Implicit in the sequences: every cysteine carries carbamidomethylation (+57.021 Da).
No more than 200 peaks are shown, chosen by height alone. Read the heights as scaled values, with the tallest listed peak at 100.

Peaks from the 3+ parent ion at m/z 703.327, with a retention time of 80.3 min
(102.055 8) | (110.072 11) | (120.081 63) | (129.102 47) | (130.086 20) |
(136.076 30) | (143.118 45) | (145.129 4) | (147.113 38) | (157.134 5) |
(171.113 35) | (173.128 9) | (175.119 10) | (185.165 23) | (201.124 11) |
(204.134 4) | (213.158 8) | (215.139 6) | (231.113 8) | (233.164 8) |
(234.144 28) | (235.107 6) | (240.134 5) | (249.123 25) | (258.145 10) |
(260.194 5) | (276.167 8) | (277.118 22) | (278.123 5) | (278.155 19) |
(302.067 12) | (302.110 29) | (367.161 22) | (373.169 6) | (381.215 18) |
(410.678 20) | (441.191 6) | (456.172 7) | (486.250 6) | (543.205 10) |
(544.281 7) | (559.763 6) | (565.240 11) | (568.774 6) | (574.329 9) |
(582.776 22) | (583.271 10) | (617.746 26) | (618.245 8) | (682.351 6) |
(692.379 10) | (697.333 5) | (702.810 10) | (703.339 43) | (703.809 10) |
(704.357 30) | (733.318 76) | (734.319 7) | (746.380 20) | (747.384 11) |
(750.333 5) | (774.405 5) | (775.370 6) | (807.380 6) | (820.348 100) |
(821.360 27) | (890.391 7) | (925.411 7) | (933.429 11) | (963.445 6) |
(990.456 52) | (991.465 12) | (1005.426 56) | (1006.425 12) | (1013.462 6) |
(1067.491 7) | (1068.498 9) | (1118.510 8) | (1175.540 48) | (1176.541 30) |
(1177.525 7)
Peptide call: KFCEPLDDLGISPNEDMK
Posterior probability: 99%
Alternative assignments: -
Formula: C90H142N22O32S2; Calculated monoisotopic mass: 2106.9602 Da; Backbone bonds with an ion: 11 of 17; Measured neutral mass: 2106.959 Da; Order not fixed by the main ion series: K1-F2, C3-E4, P5-L6, P13-D16
Annotation:
mz,ion
102.055,E immonium
120.081,F immonium
129.102,y1-H2O
130.086,y1-NH3
143.118,internal LG-CO
147.113,y1
171.113,internal LG
173.128,internal IS-CO
201.124,internal IS
240.134,internal GIS-H2O
258.145,internal GIS
276.167,b2
278.155,y2
367.161,y6^2
410.678,y7^2
456.172,internal PNED
559.763,b9^2
565.240,b4
697.333,precursor-H2O^3
733.318,y6
734.319,y6 13C
747.384,a6
775.370,b6
820.348,y7
890.391,b7
933.429,y8
990.456,y9
991.465,y9 13C
1005.426,b8
1006.425,b8 13C
1118.510,b9
1175.540,b10
1176.541,b10 13C

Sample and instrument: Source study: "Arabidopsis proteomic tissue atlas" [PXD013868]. Taxon: Arabidopsis thaliana. The sample was digested using trypsin. Peptides were fragmented with HCD and the spectra were recorded on Q Exactive HF.